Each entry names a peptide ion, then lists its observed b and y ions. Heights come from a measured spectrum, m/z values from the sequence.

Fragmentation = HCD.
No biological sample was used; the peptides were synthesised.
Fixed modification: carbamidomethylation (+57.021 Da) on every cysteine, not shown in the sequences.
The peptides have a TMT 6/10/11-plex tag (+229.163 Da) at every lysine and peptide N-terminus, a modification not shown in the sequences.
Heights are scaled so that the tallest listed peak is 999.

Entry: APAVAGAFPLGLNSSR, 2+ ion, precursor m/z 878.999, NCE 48
```
175.119 | 350 (y1);
262.151 | 140 (y2);
301.207 | 999 (b1);
349.183 | 90 (y3);
398.260 | 250 (b2);
422.238 | 60 (y8^2);
463.226 | 80 (y4);
469.297 | 460 (b3);
568.366 | 290 (b4);
576.310 | 30 (y5);
633.331 | 100 (y6);
639.403 | 130 (b5);
696.424 | 240 (b6);
746.416 | 30 (y7);
767.461 | 290 (b7);
843.468 | 220 (y8);
914.530 | 110 (b8);
990.537 | 70 (y9);
1118.595 | 80 (y11);
1189.632 | 90 (y12);
1288.701 | 50 (y13);
1359.738 | 30 (y14);
1456.791 | 90 (y15)
```

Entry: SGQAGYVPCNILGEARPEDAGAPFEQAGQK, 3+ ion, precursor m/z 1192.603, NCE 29
```
317.202 | 93 (b1);
374.224 | 62 (b2);
376.276 | 247 (y1);
502.282 | 216 (b3);
504.334 | 72 (y2);
561.356 | 258 (y3);
567.311 | 31 (y8^2);
573.319 | 185 (b4);
630.341 | 134 (b5);
632.393 | 185 (y4);
760.451 | 175 (y5);
793.404 | 505 (b6);
837.420 | 31 (y14^2);
889.494 | 72 (y6);
892.473 | 989 (b7);
915.471 | 41 (y15^2);
950.989 | 340 (y16^2);
951.988 | 299 (b16^2);
1015.511 | 10 (y17^2);
1036.562 | 21 (y7);
1044.021 | 72 (y18^2);
1065.036 | 124 (b18^2);
1100.563 | 51 (y19^2);
1122.549 | 999 (b19^2);
1133.615 | 330 (y8);
1204.652 | 51 (y9);
1214.127 | 21 (y21^2);
1222.097 | 185 (b22^2);
1261.674 | 72 (y10);
1332.711 | 649 (y11);
1342.669 | 679 (y23^2);
1344.158 | 196 (b24^2);
1376.683 | 41 (b11);
1392.203 | 144 (y24^2);
1408.679 | 103 (b25^2);
1447.738 | 82 (y12);
1472.708 | 62 (b26^2);
1473.734 | 103 (y25^2);
1489.767 | 72 (b12);
1502.245 | 124 (y26^2);
1536.738 | 31 (b28^2);
1537.764 | 113 (y27^2);
1600.767 | 62 (b29^2);
1601.793 | 82 (y28^2);
1630.304 | 31 (y29^2);
1675.831 | 124 (b14)
```

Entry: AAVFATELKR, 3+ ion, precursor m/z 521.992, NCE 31
```
175.119 | 789 (y1);
301.207 | 160 (b1);
323.234 | 759 (y3^2);
372.244 | 150 (b2);
438.279 | 100 (y5^2);
471.313 | 420 (b3);
473.798 | 120 (y6^2);
547.332 | 110 (y7^2);
596.866 | 90 (y8^2);
618.381 | 460 (b4);
632.385 | 420 (y9^2);
689.418 | 340 (b5);
695.429 | 999 (b9^2);
790.466 | 90 (b6);
919.509 | 250 (b7)
```

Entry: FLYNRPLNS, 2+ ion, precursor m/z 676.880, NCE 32
```
220.093 | 207 (y2);
377.239 | 678 (b1);
430.230 | 379 (y4);
462.269 | 907 (b5^2);
490.323 | 758 (b2);
510.795 | 69 (b6^2);
567.337 | 126 (b7^2);
586.331 | 92 (y5);
624.359 | 999 (b8^2);
653.386 | 597 (b3);
700.374 | 241 (y6);
767.429 | 333 (b4);
863.437 | 620 (y7);
923.530 | 161 (b5);
976.521 | 907 (y8)
```

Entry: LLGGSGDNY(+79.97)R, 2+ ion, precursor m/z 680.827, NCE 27
```
175.119 | 210 (y1);
343.254 | 729 (b1);
418.149 | 40 (y2);
456.338 | 559 (b2);
509.703 | 10 (y9^2);
513.360 | 170 (b3);
532.192 | 999 (y3);
570.381 | 90 (b4);
647.219 | 40 (y4);
657.413 | 110 (b5);
704.240 | 80 (y5);
714.435 | 50 (b6);
791.272 | 50 (y6);
829.462 | 509 (b7);
848.293 | 80 (y7);
905.315 | 270 (y8);
943.505 | 50 (b8);
1018.399 | 260 (y9);
1186.534 | 60 (b9)
```